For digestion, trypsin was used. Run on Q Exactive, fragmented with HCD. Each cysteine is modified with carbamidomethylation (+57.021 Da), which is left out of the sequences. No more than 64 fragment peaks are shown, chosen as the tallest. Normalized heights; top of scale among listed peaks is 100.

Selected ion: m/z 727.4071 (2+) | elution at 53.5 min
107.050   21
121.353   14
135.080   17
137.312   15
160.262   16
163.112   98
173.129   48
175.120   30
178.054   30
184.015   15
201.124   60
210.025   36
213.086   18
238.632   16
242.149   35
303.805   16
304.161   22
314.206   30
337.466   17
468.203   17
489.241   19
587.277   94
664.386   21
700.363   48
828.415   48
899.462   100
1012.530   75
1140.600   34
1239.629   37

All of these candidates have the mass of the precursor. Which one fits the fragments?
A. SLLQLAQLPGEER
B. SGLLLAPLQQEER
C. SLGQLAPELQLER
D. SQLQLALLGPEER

A, which is SLLQLAQLPGEER.

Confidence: 99%
Explained peaks: 899.462 -> y8 | 587.277 -> y5 | 1012.530 -> y9 | 201.124 -> b2 | 173.129 -> a2 | 828.415 -> y7 | 700.363 -> y6 | 242.149 -> int LQ | 1140.600 -> y10 | 314.206 -> b3 | 175.120 -> y1 | 304.161 -> y2